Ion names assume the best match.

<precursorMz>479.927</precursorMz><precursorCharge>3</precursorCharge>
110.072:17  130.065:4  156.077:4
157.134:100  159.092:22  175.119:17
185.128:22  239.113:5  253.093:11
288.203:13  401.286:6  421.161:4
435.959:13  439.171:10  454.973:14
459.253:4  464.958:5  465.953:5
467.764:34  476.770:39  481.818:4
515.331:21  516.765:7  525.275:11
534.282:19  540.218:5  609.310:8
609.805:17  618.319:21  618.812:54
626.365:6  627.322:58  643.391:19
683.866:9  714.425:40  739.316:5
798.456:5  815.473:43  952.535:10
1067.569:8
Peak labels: immonium H (110.072); a2+ (157.134); immonium W (159.092); y1+ (175.119); b2+ (185.128); internal HT (239.113); internal DH (253.093); y2+ (288.203); y3+ (401.286); internal WDH (439.171); y8-H2O++ (467.764); y8++ (476.770); y4+ (515.331); y9-H2O++ (525.275); y9++ (534.282); internal WDHT (540.218); y10-H2O++ (618.319); y10-NH3++ (618.812); y5-NH3+ (626.365); y10++ (627.322); y5+ (643.391); y11++ (683.866); y6+ (714.425); y7+ (815.473); y8+ (952.535); y9+ (1067.569)
Candidate peptides:
1. ALWDHTAQNLLR [firm]
Modifications: none
Theoretical neutral mass: 1436.7524 Da
From protein: Natural cytotoxicity triggering receptor 1 (NCR1, O76036)
Location: 247-258
Taxon: Homo sapiens
Observed mass: 1436.759 Da

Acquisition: Taxonomy: Homo sapiens. Fragmentation type: HCD.